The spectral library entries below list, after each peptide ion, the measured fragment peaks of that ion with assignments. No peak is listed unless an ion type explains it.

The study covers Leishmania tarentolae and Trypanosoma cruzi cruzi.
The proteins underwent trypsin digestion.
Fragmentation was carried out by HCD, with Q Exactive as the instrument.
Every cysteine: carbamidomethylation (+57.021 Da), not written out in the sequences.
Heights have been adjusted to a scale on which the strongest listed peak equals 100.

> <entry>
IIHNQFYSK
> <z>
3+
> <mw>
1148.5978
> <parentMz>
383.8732
m/e | I(rel) | label
84.05 | 8 | Imm-Q-NH3
84.08 | 22 | Imm-K-NH3
86.10 | 100 | Imm-L/I
87.06 | 4 | Imm-N
101.07 | 4 | Imm-Q
110.07 | 31 | Imm-H
120.08 | 28 | Imm-F
129.10 | 19 | y1-H2O
130.09 | 11 | y1-NH3
136.08 | 24 | Imm-Y
147.11 | 15 | y1
199.18 | 4 | a2
216.13 | 4 | y2-H2O
223.16 | 5 | int(IH-CO)
234.15 | 18 | y2
243.11 | 2 | int(NQ)
251.15 | 13 | int(IH)
252.11 | 4 | int(HN)
364.23 | 3 | b3
380.17 | 3 | int(HNQ)
390.18 | 2 | int(NQF)
397.21 | 9 | y3
478.28 | 4 | b4
544.28 | 3 | y4
606.34 | 3 | b5
769.36 | 3 | y6-NH3
786.38 | 7 | y6
Confidence in the match: high, 95%

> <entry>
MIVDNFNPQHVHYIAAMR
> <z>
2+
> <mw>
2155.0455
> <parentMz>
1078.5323
m/e | I(rel) | label
175.12 | 24 | y1
217.14 | 33 | a2
245.13 | 30 | b2
262.12 | 5 | int(NF)
306.16 | 7 | y2
377.20 | 14 | y3
448.23 | 23 | y4
561.32 | 19 | y5
573.28 | 6 | b5
661.85 | 14 | y11++
703.32 | 6 | b6-NH3
718.86 | 7 | y12++
720.34 | 12 | b6
724.38 | 30 | y6
792.40 | 6 | y13++
849.42 | 15 | y14++
861.44 | 58 | y7
906.94 | 8 | y15++
956.47 | 9 | y16++
960.51 | 29 | y8
1070.02 | 18 | p-NH3++
1097.57 | 36 | y9
1196.55 | 12 | b10
1225.62 | 7 | y10
1295.62 | 12 | b11
1305.67 | 8 | y11-NH3
1322.68 | 100 | y11
1432.67 | 7 | b12
1436.72 | 33 | y12
1583.79 | 10 | y13
1595.75 | 7 | b13
1812.87 | 11 | y15
Confidence in the match: very high, 99%

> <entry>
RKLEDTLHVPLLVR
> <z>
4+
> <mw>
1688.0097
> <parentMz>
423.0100
m/e | I(rel) | label
158.09 | 3 | y1-NH3
175.12 | 27 | y1
183.15 | 27 | int(PL-CO)
211.14 | 19 | int(PL)
213.16 | 3 | int(LV)
257.16 | 7 | y2-NH3
274.19 | 7 | y2
299.21 | 9 | y5++
324.23 | 12 | int(PLL)
370.24 | 5 | y3-NH3
387.27 | 37 | y3
497.28 | 8 | b8++
500.35 | 37 | y4
580.38 | 5 | y5-NH3
597.41 | 100 | y5
642.36 | 5 | b5
725.40 | 6 | b6-H2O
743.40 | 5 | b6
828.50 | 14 | a7
856.49 | 26 | b7
Confidence in the match: very high, 99%

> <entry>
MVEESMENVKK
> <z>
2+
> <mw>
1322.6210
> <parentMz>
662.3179
m/e | I(rel) | label
102.06 | 3 | Imm-E
104.05 | 21 | Imm-M
129.10 | 14 | y1-H2O
130.09 | 4 | y1-NH3
147.11 | 7 | y1
201.12 | 3 | int(VE-CO)
203.12 | 100 | a2
228.17 | 1 | int(VK)
229.12 | 5 | int(VE)
231.10 | 2 | int(EE-CO)
231.12 | 34 | b2
241.08 | 2 | int(EE-H2O)
257.20 | 2 | y2-H2O
259.09 | 3 | int(EE)
275.21 | 9 | y2
328.11 | 2 | int(EES-H2O)
346.12 | 2 | int(EES)
360.16 | 10 | b3
374.28 | 3 | y3
488.32 | 5 | y4
489.20 | 2 | b4
538.26 | 4 | y9-H2O++
547.27 | 2 | y9++
596.80 | 2 | y10++
617.36 | 5 | y5
748.40 | 6 | y6
835.43 | 15 | y7
946.46 | 3 | y8-H2O
964.48 | 15 | y8
1075.51 | 6 | y9-H2O
1093.52 | 33 | y9
1192.58 | 6 | y10
Confidence in the match: very high, 99%

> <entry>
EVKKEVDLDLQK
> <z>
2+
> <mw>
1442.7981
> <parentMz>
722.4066
m/e | I(rel) | label
101.07 | 5 | Imm-Q
102.06 | 3 | a1
129.10 | 100 | y1-H2O
130.09 | 8 | y1-NH3
147.11 | 17 | y1
201.12 | 15 | a2
228.17 | 4 | int(VK)
229.12 | 5 | b2
242.15 | 5 | int(LQ)
257.16 | 6 | y2-H2O
257.20 | 7 | int(KK)
258.14 | 12 | y2-NH3
275.17 | 11 | y2
357.21 | 2 | b3
388.26 | 12 | y3
467.30 | 3 | b4-H2O
485.31 | 3 | b4
503.28 | 3 | y4
596.34 | 4 | b5-H2O
616.37 | 9 | y5
713.41 | 5 | b6
731.39 | 5 | y6
828.45 | 3 | b7
830.46 | 8 | y7
959.50 | 15 | y8
1038.54 | 4 | b9-H2O
1056.56 | 4 | b9
1087.60 | 16 | y9
1169.64 | 2 | b10
1297.69 | 3 | b11
Confidence in the match: very high, 99%